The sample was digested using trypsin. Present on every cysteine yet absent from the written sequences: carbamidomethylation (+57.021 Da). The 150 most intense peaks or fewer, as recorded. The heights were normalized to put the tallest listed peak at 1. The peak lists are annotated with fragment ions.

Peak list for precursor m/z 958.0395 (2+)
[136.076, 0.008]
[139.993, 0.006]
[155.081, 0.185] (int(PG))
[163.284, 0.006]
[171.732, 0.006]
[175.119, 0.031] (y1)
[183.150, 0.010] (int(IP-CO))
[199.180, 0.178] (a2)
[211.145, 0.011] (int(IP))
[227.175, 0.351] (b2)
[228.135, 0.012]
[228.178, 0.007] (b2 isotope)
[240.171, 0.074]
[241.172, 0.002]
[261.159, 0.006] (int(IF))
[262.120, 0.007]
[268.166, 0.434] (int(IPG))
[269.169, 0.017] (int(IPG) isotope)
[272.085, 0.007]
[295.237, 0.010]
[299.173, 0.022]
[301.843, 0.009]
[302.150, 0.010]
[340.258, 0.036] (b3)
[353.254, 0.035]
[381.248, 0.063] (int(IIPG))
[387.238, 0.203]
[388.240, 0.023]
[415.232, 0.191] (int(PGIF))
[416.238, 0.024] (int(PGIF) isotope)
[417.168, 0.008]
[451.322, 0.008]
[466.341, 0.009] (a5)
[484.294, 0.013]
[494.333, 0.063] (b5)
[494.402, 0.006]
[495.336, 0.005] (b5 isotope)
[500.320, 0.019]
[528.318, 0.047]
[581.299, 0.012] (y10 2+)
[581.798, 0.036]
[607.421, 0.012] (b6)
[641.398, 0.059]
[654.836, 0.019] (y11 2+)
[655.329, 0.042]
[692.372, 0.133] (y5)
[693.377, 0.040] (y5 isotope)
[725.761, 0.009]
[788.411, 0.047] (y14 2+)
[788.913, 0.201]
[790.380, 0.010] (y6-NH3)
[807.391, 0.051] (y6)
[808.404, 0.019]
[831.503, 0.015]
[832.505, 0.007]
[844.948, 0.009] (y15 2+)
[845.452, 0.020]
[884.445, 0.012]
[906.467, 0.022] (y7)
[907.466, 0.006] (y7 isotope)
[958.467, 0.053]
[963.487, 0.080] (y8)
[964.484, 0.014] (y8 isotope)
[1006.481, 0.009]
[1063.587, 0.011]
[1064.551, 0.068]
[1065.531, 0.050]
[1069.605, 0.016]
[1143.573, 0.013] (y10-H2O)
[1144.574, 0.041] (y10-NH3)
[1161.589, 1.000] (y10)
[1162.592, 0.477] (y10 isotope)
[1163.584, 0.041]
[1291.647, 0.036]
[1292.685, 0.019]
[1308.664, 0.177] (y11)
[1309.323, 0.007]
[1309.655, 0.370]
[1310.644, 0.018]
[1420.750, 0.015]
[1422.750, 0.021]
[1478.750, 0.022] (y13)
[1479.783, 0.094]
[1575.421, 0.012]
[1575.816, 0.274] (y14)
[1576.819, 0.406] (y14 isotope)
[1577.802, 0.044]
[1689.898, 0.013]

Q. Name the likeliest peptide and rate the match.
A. LIIPGIFPTGVDFEQLR - 99%

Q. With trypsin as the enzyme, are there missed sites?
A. No.

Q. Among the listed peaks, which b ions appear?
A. b2, b3, b5 and b6.

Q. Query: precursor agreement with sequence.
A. Calculation gives m/z 958.0380, hence an error of +1.5 ppm.

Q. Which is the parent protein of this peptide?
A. SNF2 protein (SMACR_05323, A0A8S8ZZ32), residues 251 to 267.